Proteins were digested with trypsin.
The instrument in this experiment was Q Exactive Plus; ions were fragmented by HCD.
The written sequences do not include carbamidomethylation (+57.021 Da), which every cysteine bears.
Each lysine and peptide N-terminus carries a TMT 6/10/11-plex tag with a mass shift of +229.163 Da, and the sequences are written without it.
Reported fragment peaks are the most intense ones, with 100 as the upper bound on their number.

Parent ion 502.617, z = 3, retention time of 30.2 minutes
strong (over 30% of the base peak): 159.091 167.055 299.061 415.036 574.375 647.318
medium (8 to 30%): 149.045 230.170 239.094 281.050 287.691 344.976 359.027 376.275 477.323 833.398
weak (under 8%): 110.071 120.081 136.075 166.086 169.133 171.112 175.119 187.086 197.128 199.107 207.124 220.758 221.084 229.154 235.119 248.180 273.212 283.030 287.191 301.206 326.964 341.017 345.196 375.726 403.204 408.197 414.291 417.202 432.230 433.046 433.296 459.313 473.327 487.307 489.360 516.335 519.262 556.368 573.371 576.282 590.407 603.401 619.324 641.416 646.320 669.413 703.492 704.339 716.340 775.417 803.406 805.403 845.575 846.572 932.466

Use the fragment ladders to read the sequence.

Precursor m/z 502.617 at 3+ works out to 1504.829 Da neutral mass.

Beginning at water plus a proton (19.018), read the y ions from the C-terminus:
y1 376.275: +357.257 = K(+229.16)
y2 477.323: +101.048 = T
y3 574.375: +97.052 = P
Whole peptide (MH+) minus the last y ion: 931.46 = a stretch of undetermined residues

We read the b series from the N-terminus, starting from a proton (1.007):
b1 345.196: +344.189 = D with the terminal +229.16
b2 432.230: +87.034 = S
b3 519.262: +87.032 = S
b4 576.282: +57.020 = G
b5 647.318: +71.036 = A
b6 833.398: +186.080 = W
b7 932.466: +99.068 = V
Remainder from the last b ion to MH+ minus water: 555.36 = a stretch of undetermined residues

So the match is DSSGAWVPTK, and its mass works out to 1504.829 Da.

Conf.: secure
Peak annotations: y1+ +K at 376.275; y2+ +T at 477.323; y3+ +P at 574.375; y3++ at 287.691; b1+ +D at 345.196; b2+ +S at 432.230; b3+ +S at 519.262; b4+ +G at 576.282; b5+ +A at 647.318; b6+ +W at 833.398; b7+ +V at 932.466; y2-H2O+ at 459.313; y3-H2O+ at 556.368; a5+ at 619.324; a6+ at 805.403; W immonium at 159.091; cleaved tag at 230.170